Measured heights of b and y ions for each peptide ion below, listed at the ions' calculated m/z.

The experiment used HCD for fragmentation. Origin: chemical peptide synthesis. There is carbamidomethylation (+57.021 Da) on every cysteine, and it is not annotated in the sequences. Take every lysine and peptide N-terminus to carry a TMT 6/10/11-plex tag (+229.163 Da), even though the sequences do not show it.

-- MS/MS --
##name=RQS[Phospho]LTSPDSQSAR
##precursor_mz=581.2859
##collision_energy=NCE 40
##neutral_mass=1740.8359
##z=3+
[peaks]
175.12;0.540 [y1]  193.64;0.190 [b1^2]  246.16;0.060 [y2]  257.67;0.180 [b2^2]  333.19;0.120 [y3]  341.17;0.100 [b3^2]  380.68;0.310 [y7^2]  386.27;0.120 [b1]  424.20;0.040 [y8^2]  461.25;0.090 [y4]
514.33;0.060 [b2]  531.26;0.080 [y10^2]  548.28;1.000 [y5]  597.79;0.050 [b8^2]  663.31;0.290 [y6]  760.36;0.620 [y7]  847.39;0.270 [y8]  948.44;0.150 [y9]  1061.52;0.060 [y10]

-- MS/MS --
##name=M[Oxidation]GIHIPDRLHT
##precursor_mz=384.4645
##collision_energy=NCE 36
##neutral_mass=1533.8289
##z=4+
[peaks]
120.07;0.620 [y1]  257.12;0.150 [y2]  263.66;0.060 [y4^2]  330.18;0.150 [y8^3]  342.69;0.340 [b4^2]  367.88;0.180 [y9^3]  369.70;0.360 [y6^2]  377.21;0.340 [b1]  389.22;0.100 [b8^3]  426.24;0.040 [y7^2]
434.23;0.730 [b2]  494.77;0.010 [y8^2]  526.31;0.120 [y4]  547.31;0.630 [b3]  583.32;0.020 [b8^2]  641.34;0.150 [y5]  684.37;0.180 [b4]  738.39;1.000 [y6]  797.45;0.020 [b5]  851.47;0.070 [y7]

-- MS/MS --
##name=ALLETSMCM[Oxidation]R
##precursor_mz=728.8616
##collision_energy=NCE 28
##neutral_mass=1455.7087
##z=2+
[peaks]
175.12;0.571 [y1]  301.21;1.000 [b1]  401.16;0.242 [y6^2]  414.29;0.747 [b2]  527.38;0.549 [b3]  656.42;0.648 [b4]  757.47;0.374 [b5]  801.31;0.066 [y6]  844.50;0.615 [b6]  930.35;0.077 [y7]
975.54;0.396 [b7]  1043.43;0.055 [y8]  1135.57;0.220 [b8]  1156.52;0.099 [y9]

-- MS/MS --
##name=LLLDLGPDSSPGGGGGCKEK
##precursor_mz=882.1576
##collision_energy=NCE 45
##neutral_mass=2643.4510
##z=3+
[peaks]
343.25;0.650 [b1]  376.28;0.150 [y1]  456.34;0.480 [b2]  505.32;0.070 [y2]  568.83;0.010 [y6^2]  569.42;0.160 [b3]  597.34;0.020 [y7^2]  625.85;0.030 [y8^2]  654.36;0.020 [y9^2]  684.45;1.000 [b4]
702.89;0.130 [y10^2]  746.40;0.020 [y11^2]  789.92;0.010 [y12^2]  797.53;0.120 [b5]  847.43;0.010 [y13^2]  854.55;0.160 [b6]  862.58;0.030 [y3]  1022.61;0.020 [y4]  1038.53;0.020 [y17^2]  1066.63;0.040 [b8]
1079.63;0.020 [y5]  1136.65;0.030 [y6]  1151.61;0.020 [y19^2]  1193.67;0.030 [y7]  1307.71;0.050 [y9]  1404.77;0.080 [y10]